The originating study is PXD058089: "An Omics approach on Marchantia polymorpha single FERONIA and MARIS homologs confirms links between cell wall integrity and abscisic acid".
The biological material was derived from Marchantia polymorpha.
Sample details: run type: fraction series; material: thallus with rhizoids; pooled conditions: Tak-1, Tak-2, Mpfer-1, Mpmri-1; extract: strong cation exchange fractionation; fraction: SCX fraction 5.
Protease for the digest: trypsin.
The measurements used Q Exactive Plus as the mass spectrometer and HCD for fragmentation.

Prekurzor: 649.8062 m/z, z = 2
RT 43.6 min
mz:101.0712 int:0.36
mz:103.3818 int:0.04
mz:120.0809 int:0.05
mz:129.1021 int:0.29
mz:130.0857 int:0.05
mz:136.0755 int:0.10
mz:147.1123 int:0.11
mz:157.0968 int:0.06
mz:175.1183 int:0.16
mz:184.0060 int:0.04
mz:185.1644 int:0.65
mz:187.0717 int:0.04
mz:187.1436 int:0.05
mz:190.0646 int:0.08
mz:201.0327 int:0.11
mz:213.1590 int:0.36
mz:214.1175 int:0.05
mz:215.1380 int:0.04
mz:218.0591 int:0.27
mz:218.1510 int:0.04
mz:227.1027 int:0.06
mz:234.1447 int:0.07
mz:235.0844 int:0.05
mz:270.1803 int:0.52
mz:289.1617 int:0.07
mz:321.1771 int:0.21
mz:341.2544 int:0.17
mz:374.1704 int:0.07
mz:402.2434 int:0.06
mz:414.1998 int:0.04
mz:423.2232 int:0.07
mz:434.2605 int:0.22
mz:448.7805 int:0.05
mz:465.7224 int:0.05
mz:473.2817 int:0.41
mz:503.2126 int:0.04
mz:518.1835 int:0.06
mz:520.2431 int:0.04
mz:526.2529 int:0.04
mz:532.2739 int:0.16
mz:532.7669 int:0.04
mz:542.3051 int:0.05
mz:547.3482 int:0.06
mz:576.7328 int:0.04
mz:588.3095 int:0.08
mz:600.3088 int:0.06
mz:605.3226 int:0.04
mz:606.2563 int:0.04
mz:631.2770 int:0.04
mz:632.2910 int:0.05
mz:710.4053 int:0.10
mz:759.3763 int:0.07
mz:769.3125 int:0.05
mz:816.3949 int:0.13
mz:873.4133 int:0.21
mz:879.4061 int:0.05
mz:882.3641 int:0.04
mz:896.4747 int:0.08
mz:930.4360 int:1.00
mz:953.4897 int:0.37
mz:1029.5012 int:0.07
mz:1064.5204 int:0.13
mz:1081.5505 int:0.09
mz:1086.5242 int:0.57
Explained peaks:
ion	m/z
y1	147.1123
y2	234.1447
y3	321.1771
y4	434.2605
y5	547.3482
y6	710.4053
y8	896.4747
y9	953.4897
y10	1081.5505
b2	218.0591
y1-H2O	129.1021
y1-NH3	130.0857
y10-NH3	1064.5204
y10-H2O 2+	532.2739
y10-NH3 2+	532.7669
a2	190.0646
immonium Q	101.0712
immonium Y	136.0755
Peptide: GC[Carbamidomethyl]QGGEYILSSK, confident
Modifications: carbamidomethylation on C2; Chemical formula: C54H87N15O20S; Calculated monoisotopic mass: 1297.5973 Da; Explained intensity: 32%; Bond coverage: 9 of 11; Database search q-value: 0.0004; Observed mass: 1297.598 Da; Order not fixed by the main ion series: G1-C2, G5-E6